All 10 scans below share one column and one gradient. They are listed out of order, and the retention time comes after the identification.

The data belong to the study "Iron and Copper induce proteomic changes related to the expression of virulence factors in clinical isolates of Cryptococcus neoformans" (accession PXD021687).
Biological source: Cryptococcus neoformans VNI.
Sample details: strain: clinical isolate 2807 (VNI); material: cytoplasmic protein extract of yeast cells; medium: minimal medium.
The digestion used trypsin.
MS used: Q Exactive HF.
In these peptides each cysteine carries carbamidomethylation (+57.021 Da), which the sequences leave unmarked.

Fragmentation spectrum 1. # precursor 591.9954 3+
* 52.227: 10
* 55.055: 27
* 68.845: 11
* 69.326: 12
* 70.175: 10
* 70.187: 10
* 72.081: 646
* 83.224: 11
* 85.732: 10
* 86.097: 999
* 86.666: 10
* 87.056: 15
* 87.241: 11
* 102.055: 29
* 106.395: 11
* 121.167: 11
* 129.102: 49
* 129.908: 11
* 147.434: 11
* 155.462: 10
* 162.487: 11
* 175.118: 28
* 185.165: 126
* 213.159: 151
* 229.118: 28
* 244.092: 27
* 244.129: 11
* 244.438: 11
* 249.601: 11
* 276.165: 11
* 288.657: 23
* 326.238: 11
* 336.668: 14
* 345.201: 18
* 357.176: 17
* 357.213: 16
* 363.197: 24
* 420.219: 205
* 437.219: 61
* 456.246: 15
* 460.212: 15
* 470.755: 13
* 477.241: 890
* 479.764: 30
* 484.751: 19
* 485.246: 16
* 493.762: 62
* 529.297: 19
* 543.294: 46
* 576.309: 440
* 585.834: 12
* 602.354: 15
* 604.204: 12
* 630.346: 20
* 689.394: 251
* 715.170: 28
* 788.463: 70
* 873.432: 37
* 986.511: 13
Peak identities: {"y1": 175.118, "y2": 276.165, "y3": 363.197, "y4": 420.219, "y5": 477.241, "y6": 576.309, "y6^2+": 288.657, "y7": 689.394, "y7^2+": 345.201, "y8": 788.463, "b2": 229.118, "b3": 357.213, "b6": 630.346, "b8": 873.432, "b8^2+": 437.219, "b9": 986.511, "b9^2+": 493.762, "b10^2+": 543.294, "y5-NH3": 460.212, "b9-H2O^2+": 484.751, "b9-NH3^2+": 485.246, "a6": 602.354, "internal IV-CO": 185.165, "internal IV": 213.159, "internal NE": 244.092, "internal DK": 244.129, "internal NEI": 357.176, "internal VNEI": 456.246, "imm. V": 72.081, "imm. L/I": 86.097, "imm. N": 87.056, "imm. E": 102.055}
Suggested sequence: IDKSSVNEIVLVGGSTR - firm
RT: 69.5 min

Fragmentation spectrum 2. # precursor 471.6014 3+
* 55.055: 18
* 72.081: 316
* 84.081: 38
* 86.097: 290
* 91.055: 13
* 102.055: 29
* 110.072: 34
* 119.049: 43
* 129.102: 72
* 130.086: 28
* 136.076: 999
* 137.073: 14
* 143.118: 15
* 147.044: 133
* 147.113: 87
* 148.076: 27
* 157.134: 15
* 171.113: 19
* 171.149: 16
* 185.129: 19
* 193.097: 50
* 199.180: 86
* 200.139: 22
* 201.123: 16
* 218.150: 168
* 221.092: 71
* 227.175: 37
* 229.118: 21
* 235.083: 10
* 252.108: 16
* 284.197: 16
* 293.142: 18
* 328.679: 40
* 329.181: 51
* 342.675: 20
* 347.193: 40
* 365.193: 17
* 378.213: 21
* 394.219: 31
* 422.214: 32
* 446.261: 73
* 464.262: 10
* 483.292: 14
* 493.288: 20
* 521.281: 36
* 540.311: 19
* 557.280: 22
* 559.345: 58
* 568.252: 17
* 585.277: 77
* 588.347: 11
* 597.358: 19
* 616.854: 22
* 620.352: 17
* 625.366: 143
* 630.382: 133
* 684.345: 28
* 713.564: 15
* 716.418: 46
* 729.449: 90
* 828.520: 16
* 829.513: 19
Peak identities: {"y1": 147.113, "y2": 218.150, "y3": 347.193, "y4": 446.261, "y5": 559.345, "y6": 630.382, "y7": 729.449, "y8": 828.520, "y9^2+": 483.292, "y10^2+": 540.311, "y12^2+": 625.366, "b2": 221.092, "b5": 585.277, "b5^2+": 293.142, "b6": 684.345, "b6^2+": 342.675, "y1-H2O": 129.102, "y1-NH3": 130.086, "y2-H2O": 200.139, "y2-NH3": 201.123, "y3-H2O": 329.181, "y11-NH3^2+": 588.347, "y12-NH3^2+": 616.854, "b5-NH3": 568.252, "a2": 193.097, "a5": 557.280, "internal GL-CO": 143.118, "internal AL-CO": 157.134, "internal GL": 171.113, "internal AL": 185.129, "internal VE": 229.118, "internal NH": 252.108, "internal VAL": 284.197, "internal LNH": 365.193, "internal GLNH": 422.214, "internal LNHV": 464.262, "imm. V": 72.081, "imm. K-NH3": 84.081, "imm. L/I": 86.097, "imm. E": 102.055, "imm. H": 110.072, "imm. Y": 136.076}
Suggested sequence: YGLNHVVALVEAK - firm
RT: 76.4 min

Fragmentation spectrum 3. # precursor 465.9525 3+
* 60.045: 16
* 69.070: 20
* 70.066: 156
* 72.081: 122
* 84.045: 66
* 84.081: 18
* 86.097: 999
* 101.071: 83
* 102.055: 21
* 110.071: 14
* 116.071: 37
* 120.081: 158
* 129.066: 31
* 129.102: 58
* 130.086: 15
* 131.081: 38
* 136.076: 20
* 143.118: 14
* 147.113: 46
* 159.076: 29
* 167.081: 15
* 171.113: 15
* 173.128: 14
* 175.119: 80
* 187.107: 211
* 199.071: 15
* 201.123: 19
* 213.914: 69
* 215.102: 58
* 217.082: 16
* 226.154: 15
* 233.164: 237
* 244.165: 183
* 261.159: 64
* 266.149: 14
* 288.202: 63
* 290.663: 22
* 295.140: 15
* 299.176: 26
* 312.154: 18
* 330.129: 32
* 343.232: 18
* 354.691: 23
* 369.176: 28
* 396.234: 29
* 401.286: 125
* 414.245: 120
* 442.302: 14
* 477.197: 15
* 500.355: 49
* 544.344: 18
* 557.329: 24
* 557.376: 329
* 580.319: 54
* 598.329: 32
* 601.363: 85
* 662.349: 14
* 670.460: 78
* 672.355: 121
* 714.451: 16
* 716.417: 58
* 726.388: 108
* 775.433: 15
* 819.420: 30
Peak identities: {"y1": 175.119, "y2": 288.202, "y3": 401.286, "y4": 500.355, "y5": 557.376, "y6": 670.460, "b4": 414.245, "b6": 598.329, "b7": 726.388, "b4-H2O": 396.234, "b6-H2O": 580.319, "b6-H2O^2+": 290.663, "b7-H2O^2+": 354.691, "internal GL-CO": 143.118, "internal GL": 171.113, "internal LS-CO": 173.128, "internal LS": 201.123, "imm. S": 60.045, "imm. P": 70.066, "imm. V": 72.081, "imm. Q-NH3": 84.045, "imm. L/I": 86.097, "imm. Q": 101.071}
Suggested sequence: RGLSPSQIGVILR - firm
Further peaks fit a co-eluting peptide: LFDDVVPK/2 at m/z 466.76, with y1 147.113, y2 244.165, b2 261.159, y3 343.232, y4 442.302, y5 557.329, y6 672.355, y7 819.420
RT: 75.0 min

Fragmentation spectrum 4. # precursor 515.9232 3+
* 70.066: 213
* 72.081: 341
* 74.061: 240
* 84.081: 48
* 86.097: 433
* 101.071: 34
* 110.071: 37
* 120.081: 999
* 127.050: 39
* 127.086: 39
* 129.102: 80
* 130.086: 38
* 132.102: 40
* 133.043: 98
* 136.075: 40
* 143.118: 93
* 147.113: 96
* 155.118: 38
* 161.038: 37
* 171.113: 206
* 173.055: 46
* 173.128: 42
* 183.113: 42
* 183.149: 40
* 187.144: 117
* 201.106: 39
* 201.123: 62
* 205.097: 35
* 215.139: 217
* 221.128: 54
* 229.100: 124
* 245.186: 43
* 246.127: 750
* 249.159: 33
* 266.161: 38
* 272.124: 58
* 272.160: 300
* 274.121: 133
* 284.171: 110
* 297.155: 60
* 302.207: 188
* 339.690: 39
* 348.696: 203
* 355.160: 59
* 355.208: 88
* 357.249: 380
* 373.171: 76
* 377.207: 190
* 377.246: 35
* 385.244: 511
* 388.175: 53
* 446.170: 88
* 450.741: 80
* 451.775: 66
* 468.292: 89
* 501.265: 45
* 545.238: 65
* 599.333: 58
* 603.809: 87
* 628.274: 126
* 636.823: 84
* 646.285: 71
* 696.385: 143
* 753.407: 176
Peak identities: {"y1": 147.113, "y1^2+": 74.061, "y2": 284.171, "y3": 355.208, "y4": 468.292, "y5": 599.333, "y6": 696.385, "y6^2+": 348.696, "y7": 753.407, "y7^2+": 377.207, "y8^2+": 450.741, "y9^2+": 501.265, "y12^2+": 636.823, "b2": 274.121, "b4": 446.170, "b5": 545.238, "b6": 646.285, "y1-H2O": 129.102, "y1-NH3": 130.086, "y2-H2O": 266.161, "b6-H2O": 628.274, "a1": 133.043, "a2": 246.127, "internal IG-CO": 143.118, "internal IG": 171.113, "internal GD": 173.055, "internal VT-CO": 173.128, "internal VT-H2O": 183.113, "internal PM-CO": 201.106, "internal VT": 201.123, "internal FG": 205.097, "internal PM": 229.100, "internal GDV": 272.124, "internal GDVT": 373.171, "imm. P": 70.066, "imm. V": 72.081, "imm. K-NH3": 84.081, "imm. L/I": 86.097, "imm. H": 110.071, "imm. F": 120.081}
Suggested sequence: CIGDVTFGPMLAHK - firm
RT: 80.4 min

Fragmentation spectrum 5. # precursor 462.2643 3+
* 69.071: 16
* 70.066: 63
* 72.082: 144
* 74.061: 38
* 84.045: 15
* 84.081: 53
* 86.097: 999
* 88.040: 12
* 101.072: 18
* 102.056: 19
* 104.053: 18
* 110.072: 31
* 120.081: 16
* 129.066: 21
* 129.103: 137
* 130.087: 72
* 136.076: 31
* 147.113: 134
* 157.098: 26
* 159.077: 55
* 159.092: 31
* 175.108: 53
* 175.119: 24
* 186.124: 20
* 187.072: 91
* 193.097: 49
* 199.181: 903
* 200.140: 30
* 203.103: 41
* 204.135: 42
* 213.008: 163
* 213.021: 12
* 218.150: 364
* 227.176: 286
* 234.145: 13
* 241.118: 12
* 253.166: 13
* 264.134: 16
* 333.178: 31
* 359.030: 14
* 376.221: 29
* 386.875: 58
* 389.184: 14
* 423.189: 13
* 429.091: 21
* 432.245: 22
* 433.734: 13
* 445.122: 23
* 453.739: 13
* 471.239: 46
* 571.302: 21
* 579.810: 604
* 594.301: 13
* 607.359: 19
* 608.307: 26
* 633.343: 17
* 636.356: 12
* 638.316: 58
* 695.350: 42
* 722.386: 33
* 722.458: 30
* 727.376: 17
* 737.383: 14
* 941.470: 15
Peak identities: {"y1": 147.113, "y1^2+": 74.061, "y2": 218.150, "y3": 333.178, "y4": 432.245, "y11^2+": 579.810, "y11^3+": 386.875, "y12^2+": 636.356, "b2": 227.176, "y1-H2O": 129.103, "y1-NH3": 130.087, "y2-H2O": 200.140, "y11-NH3^2+": 571.302, "a2": 199.181, "internal DA-CO": 159.077, "internal DA": 187.072, "imm. P": 70.066, "imm. V": 72.082, "imm. E-H2O": 84.045, "imm. K-NH3": 84.081, "imm. L/I": 86.097, "imm. D": 88.040, "imm. E": 102.056}
Suggested sequence: IIPGRVSTEVDAK - firm
RT: 40.1 min

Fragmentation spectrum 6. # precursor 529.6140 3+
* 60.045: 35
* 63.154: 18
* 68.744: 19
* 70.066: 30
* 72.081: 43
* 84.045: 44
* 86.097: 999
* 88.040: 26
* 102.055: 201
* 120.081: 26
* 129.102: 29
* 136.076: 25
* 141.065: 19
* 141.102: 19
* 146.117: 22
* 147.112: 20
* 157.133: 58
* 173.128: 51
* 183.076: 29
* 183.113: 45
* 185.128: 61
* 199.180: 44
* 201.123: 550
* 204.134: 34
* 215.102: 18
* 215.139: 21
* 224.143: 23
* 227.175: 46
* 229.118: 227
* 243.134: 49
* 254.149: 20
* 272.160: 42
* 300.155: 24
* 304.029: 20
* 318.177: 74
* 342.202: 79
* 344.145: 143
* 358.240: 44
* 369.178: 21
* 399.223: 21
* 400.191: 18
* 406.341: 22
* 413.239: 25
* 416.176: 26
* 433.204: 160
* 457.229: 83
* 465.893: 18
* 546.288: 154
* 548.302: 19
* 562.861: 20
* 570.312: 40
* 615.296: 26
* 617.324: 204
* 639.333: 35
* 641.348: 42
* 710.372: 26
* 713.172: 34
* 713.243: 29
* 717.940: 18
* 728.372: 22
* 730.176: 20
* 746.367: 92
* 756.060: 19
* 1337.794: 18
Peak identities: {"y1": 147.112, "y2": 204.134, "y3": 318.177, "y4": 433.204, "y5": 546.288, "y6": 617.324, "y7": 746.367, "b2": 229.118, "b3": 344.145, "b4": 457.229, "b5": 570.312, "b6": 641.348, "y1-H2O": 129.102, "y4-NH3": 416.176, "b7-H2O": 710.372, "a1": 88.040, "a2": 201.123, "internal LA-CO": 157.133, "internal LA": 185.128, "internal IL-CO": 199.180, "internal LE-CO": 215.139, "internal IL": 227.175, "internal LE": 243.134, "internal LAS-H2O": 254.149, "internal LAS": 272.160, "internal ALD": 300.155, "internal LDI": 342.202, "internal DILA": 413.239, "imm. S": 60.045, "imm. E-H2O": 84.045, "imm. L/I": 86.097, "imm. E": 102.055}
Suggested sequence: DLDILASLEALDNGK - firm
RT: 148.7 min

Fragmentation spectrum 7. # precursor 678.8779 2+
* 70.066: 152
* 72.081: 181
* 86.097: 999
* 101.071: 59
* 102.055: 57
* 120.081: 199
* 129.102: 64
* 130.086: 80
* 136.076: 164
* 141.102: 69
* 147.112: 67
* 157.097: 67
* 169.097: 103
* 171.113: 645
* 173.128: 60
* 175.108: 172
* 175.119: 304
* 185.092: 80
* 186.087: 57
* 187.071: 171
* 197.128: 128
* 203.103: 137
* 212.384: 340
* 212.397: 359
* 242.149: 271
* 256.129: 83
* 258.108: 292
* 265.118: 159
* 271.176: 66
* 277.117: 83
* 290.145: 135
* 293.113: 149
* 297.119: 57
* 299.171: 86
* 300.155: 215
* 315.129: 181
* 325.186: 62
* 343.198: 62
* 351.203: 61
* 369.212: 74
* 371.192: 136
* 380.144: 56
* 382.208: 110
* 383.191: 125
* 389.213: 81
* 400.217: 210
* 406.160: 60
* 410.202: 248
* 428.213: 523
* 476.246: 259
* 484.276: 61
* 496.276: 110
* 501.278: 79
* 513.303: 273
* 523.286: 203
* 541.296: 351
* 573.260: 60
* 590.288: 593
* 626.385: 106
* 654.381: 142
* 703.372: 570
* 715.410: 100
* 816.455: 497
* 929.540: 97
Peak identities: {"y1": 175.119, "y2": 290.145, "y3": 389.213, "y4": 476.246, "y5": 590.288, "y6": 703.372, "y7": 816.455, "y8": 929.540, "b2": 171.113, "b3": 242.149, "b4": 299.171, "b5": 428.213, "b6": 541.296, "b7": 654.381, "y5-NH3": 573.260, "y7-NH3^2+": 400.217, "b5-H2O": 410.202, "b6-H2O": 523.286, "a4": 271.176, "a6": 513.303, "a7": 626.385, "internal GAG": 186.087, "internal GE": 187.071, "internal AGE": 258.108, "internal GEI": 300.155, "internal GAGE": 315.129, "internal AGEI": 371.192, "imm. V": 72.081, "imm. L/I": 86.097, "imm. E": 102.055}
Suggested sequence: LGAGEILLNSVDR - firm
RT: 90.2 min

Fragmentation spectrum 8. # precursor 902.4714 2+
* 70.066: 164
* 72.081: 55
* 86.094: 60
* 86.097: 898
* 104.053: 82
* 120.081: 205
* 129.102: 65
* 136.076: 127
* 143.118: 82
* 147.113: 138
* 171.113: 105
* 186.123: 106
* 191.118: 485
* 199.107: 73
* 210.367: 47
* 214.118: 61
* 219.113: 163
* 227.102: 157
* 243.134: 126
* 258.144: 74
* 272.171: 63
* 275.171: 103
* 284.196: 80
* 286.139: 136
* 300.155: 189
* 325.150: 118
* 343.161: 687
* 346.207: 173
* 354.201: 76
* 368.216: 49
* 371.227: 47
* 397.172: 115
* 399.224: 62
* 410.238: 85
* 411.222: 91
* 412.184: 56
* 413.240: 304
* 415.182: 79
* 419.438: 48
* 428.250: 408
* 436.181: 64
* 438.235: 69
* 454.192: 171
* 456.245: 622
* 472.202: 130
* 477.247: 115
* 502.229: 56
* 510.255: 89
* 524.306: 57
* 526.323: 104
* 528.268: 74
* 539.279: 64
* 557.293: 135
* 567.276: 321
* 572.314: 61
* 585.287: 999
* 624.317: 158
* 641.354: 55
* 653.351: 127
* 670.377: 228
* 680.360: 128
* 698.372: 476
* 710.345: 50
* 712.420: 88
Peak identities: {"y1": 147.113, "y2": 275.171, "y3": 346.207, "y4": 477.247, "y5": 624.317, "b3": 286.139, "b4": 343.161, "b5": 456.245, "b6": 585.287, "b7": 698.372, "y1-H2O": 129.102, "b4-H2O": 325.150, "b5-H2O": 438.235, "b6-H2O": 567.276, "b7-H2O": 680.360, "a3": 258.144, "a5": 428.250, "a6": 557.293, "a7": 670.377, "internal LG-CO": 143.118, "internal LG": 171.113, "internal IE": 243.134, "internal LGI": 284.196, "internal GIE": 300.155, "internal DLGI": 399.224, "internal EIPA": 411.222, "internal LGIE": 413.240, "imm. P": 70.066, "imm. V": 72.081, "imm. L/I": 86.097, "imm. M": 104.053, "imm. F": 120.081}
Suggested sequence: GDLGIEIPASQVFMAQK - firm
RT: 113.2 min

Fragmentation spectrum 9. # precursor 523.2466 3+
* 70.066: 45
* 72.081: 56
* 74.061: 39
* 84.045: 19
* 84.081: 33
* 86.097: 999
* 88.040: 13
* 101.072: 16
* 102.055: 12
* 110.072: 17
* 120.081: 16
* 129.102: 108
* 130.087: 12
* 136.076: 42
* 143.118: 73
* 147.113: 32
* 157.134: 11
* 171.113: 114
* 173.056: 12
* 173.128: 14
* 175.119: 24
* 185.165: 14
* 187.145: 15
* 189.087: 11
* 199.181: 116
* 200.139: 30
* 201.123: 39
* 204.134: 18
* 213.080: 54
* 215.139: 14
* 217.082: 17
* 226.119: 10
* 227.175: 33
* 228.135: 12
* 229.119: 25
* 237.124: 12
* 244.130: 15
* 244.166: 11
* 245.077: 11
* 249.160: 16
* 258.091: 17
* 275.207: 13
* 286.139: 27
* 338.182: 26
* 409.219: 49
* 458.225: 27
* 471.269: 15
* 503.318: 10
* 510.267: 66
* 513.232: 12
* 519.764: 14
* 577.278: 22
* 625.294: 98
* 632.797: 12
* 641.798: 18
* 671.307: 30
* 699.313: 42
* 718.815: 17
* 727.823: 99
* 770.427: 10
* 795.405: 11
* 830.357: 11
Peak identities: {"y1": 175.119, "y2": 338.182, "y3": 409.219, "y4": 510.267, "y5": 625.294, "y7": 795.405, "y9^2+": 519.764, "y10^2+": 577.278, "y11^2+": 641.798, "y12^2+": 699.313, "y13^2+": 727.823, "b2": 171.113, "b3": 286.139, "b8": 830.357, "y11-H2O^2+": 632.797, "y13-H2O^2+": 718.815, "a2": 143.118, "internal GD": 173.056, "internal DT-CO": 189.087, "internal ID-CO": 201.123, "internal DT": 217.082, "internal ID": 229.119, "internal DK": 244.130, "internal DE": 245.077, "imm. T": 74.061, "imm. E-H2O": 84.045, "imm. K-NH3": 84.081, "imm. L/I": 86.097, "imm. D": 88.040, "imm. E": 102.055, "imm. Y": 136.076}
Suggested sequence: LGDEDKDGIDTAYR - firm
RT: 43.9 min

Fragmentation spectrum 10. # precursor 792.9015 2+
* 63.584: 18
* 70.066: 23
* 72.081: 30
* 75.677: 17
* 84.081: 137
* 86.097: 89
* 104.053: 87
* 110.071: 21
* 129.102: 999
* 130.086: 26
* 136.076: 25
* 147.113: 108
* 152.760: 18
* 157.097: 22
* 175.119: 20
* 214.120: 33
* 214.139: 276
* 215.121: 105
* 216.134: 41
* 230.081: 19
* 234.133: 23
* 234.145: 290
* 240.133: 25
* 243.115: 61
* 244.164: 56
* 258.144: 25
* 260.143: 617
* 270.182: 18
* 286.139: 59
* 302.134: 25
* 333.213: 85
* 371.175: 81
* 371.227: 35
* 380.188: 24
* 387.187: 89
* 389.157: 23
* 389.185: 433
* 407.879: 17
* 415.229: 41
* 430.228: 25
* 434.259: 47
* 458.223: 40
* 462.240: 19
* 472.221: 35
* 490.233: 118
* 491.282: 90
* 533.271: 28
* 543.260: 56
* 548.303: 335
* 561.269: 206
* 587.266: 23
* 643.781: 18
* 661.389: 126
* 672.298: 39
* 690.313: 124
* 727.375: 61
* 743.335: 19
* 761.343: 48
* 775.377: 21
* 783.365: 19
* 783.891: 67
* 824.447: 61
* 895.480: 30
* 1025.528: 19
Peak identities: {"y1": 147.113, "y2": 234.145, "y3": 333.213, "y4": 434.259, "y5": 491.282, "y6": 548.303, "y7": 661.389, "y8": 824.447, "y9": 895.480, "y14^2+": 727.375, "b2": 260.143, "b3": 389.185, "b4": 490.233, "b5": 561.269, "b6": 690.313, "b7": 761.343, "y1-H2O": 129.102, "y1-NH3": 130.086, "y2-H2O": 216.134, "b2-NH3": 243.115, "b3-H2O": 371.175, "b4-H2O": 472.221, "b5-H2O": 543.260, "b6-H2O": 672.298, "b7-H2O": 743.335, "a4": 462.240, "a5": 533.271, "precursor-H2O^2+": 783.891, "internal KE-H2O": 240.133, "internal KE": 258.144, "internal ETA": 302.134, "internal KETA": 430.228, "imm. V": 72.081, "imm. K-NH3": 84.081, "imm. L/I": 86.097, "imm. M": 104.053, "imm. Y": 136.076}
Suggested sequence: MKETAEAYLGGTVSK - firm
RT: 49.4 min